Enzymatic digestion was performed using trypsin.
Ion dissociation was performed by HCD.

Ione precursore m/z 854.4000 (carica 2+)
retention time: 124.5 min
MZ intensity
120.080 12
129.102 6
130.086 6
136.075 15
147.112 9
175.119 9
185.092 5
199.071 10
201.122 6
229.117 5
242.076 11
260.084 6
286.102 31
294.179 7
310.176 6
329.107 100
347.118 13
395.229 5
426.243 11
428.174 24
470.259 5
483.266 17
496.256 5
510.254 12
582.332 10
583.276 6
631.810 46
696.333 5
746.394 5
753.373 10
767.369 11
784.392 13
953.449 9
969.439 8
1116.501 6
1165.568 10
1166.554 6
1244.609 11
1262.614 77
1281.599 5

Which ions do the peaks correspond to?
y1 +K = 147.112, y2 +Y = 310.176, y3 +W = 496.256, y5 +WA = 753.373, y7 +TD = 969.439, y9 +PV = 1165.568, y9++ = 583.276, y10 +P = 1262.614, y10++ = 631.810, b2 +(carb)-SE = 260.084, b3 +S = 347.118, y1-H2O = 129.102, y1-NH3 = 130.086, y10-H2O = 1244.609, b2-H2O = 242.076, b3-H2O = 329.107, b4-H2O = 428.174, internal VT = 201.122, internal VPP = 294.179, internal PPVT = 395.229, internal PPVTD = 510.254, internal PPVTDW = 696.333, Y immonium = 136.075

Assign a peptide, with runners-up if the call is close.
(carb)-SESVPPVTDWAWYK (confidence 0.99)

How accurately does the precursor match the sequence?
By calculation the m/z is 854.4043, which means an error of -5.0 ppm.

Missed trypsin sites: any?
None.

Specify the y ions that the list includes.
y1, y2, y3, y5, y7, y9 and y10.

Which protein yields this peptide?
Basigin (BSG, P35613), residues 244 to 257.